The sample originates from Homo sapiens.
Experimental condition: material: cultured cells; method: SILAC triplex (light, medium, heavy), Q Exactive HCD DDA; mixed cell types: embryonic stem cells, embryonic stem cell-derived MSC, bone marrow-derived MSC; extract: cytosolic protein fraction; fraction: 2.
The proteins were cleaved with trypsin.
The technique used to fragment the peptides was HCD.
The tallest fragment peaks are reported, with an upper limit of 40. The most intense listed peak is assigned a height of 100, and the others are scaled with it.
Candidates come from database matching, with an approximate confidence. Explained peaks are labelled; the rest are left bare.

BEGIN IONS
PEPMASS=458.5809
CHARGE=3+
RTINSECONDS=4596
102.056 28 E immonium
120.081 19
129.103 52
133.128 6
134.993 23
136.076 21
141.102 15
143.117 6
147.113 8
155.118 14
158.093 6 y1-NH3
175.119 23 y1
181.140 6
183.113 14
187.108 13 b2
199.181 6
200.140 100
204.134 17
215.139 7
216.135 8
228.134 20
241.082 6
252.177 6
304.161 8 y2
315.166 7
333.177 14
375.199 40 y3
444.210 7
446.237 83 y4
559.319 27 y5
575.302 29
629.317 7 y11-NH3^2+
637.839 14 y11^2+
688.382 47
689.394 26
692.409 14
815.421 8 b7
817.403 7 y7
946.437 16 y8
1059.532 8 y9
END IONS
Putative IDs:
- VSKLEEELAAER (very strong)
Modified residues: none; Elemental formula: C58H100N16O22; Matched intensity: 37%; Bond coverage: 10 of 11; Protein match: CTTNBP2 N-terminal-like protein (CTTNBP2NL, Q9P2B4); Taxon: Homo sapiens; Order not fixed by the main ion series: none